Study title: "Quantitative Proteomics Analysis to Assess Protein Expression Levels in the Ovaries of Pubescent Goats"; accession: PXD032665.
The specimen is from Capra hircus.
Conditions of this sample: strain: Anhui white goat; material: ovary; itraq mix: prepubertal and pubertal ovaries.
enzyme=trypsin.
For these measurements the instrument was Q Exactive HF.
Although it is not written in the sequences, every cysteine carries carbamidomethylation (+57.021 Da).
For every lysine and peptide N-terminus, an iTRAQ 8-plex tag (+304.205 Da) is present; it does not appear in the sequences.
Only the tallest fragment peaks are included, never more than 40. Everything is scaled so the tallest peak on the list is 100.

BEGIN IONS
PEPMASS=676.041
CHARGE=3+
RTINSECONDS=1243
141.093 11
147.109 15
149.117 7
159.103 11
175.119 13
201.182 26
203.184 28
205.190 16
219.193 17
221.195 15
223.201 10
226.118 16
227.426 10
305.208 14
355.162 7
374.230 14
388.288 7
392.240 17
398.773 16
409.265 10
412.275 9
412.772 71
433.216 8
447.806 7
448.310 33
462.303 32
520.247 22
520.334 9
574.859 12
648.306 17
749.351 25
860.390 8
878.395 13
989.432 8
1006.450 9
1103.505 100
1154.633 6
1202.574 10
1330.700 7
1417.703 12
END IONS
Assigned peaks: 175.12 is y1 +R, 433.22 is y5, 520.25 is y6 +S, 648.31 is y7 +Q, 749.35 is y8 +T, 878.40 is y9 +E, 1006.45 is y10 +Q, 1103.51 is y11 +P, 1202.57 is y12 +V, 392.24 is b1 +S, 412.77 is b2++ +K, 462.30 is b3++ +V, 574.86 is b5++ +PQ, 860.39 is y9-H2O, 989.43 is y10-NH3, 226.12 is PQ internal, 355.16 is PQE internal
Rank 1: SKVPQETQSGGGSR
Confidence: 0.99
Close rivals: none found
Elemental formula: C70[13C]14H144N26[15N]2O29
Monoisotopic mass: 2025.1064 Da
Matched intensity: 55%
From protein: Latent transforming growth factor beta binding protein 2 (A0A452DW98)
Neutral mass: 2025.101 Da
Order not shown by the fragments: G10-S13